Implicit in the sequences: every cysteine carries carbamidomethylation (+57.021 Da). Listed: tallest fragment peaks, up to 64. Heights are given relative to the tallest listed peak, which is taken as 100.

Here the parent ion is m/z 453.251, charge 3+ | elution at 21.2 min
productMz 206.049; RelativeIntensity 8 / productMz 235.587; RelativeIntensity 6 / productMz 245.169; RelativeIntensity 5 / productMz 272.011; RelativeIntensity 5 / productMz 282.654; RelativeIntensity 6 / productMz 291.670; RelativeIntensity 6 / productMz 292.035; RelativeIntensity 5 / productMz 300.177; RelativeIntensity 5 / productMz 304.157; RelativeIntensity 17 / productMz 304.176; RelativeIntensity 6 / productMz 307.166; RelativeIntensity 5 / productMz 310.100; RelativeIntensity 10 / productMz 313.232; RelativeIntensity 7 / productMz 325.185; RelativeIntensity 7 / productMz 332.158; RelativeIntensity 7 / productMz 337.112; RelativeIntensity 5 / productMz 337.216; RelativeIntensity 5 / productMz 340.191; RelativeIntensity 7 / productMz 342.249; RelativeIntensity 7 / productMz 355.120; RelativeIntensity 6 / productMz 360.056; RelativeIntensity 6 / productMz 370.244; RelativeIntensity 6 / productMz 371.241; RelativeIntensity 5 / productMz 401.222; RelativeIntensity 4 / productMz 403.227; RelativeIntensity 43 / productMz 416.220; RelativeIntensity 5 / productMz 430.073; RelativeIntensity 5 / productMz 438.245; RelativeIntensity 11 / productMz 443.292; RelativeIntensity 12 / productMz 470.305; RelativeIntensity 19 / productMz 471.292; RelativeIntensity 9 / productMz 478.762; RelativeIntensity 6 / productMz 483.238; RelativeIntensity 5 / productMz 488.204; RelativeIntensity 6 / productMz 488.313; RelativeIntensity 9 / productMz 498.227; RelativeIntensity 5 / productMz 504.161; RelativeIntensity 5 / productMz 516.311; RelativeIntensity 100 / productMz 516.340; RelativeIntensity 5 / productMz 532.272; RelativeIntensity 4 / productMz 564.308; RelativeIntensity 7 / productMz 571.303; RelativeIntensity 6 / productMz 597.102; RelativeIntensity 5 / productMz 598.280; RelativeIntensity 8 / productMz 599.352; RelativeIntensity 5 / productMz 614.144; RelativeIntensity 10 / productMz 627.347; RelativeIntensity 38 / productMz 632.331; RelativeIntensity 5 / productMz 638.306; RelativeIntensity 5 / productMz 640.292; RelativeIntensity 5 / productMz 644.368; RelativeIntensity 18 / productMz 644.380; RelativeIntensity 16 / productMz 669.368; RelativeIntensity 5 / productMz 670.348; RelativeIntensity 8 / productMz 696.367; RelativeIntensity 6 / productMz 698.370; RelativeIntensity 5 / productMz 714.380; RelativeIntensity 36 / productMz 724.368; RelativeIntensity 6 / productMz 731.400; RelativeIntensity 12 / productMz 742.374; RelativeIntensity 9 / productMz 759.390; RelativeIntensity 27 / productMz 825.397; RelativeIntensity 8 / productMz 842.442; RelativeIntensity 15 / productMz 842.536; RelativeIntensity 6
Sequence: KAGLTQDQLVER [firm, 99%]
Modifications: none; Chemical formula: C57H100N18O20; Calculated mass: 1356.7361 Da; Explained intensity: 55%; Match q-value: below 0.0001; From protein: Glycine--tRNA ligase beta subunit (glyS, A0A0H3C804); Protein positions: 88-99; Species: Caulobacter vibrioides; Order not shown by the fragments: K1-L4, E11-R12
Annotated peaks: 291.670: b(6)-NH3^2+; 300.177: b(6)^2+; 304.157: y(2); 342.249: a(4); 370.244: b(4); 403.227: y(3); 443.292: a(5); 471.292: b(5); 516.311: y(4); 571.303: y(10)-NH3^2+; 599.352: b(6); 627.347: y(5)-NH3; 644.368: y(5); 696.367: b(7)-H2O; 714.380: b(7); 742.374: y(6)-NH3; 759.390: y(6); 825.397: b(8)-NH3; 842.442: b(8)

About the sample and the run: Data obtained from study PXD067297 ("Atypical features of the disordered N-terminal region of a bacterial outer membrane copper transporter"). The sample was sourced from Caulobacter vibrioides NA1000. Caulobacter vibrioides strains with mutated or truncated PcoB (outer membrane copper transporter) and PcoA were compared by proteomics of periplasmic/outer membrane fractions. The study asks how the PcoB N-terminal domain affects PcoA and PcoB abundance and stability. Peptides were generated by digestion with trypsin. Spectra from timsTOF Pro.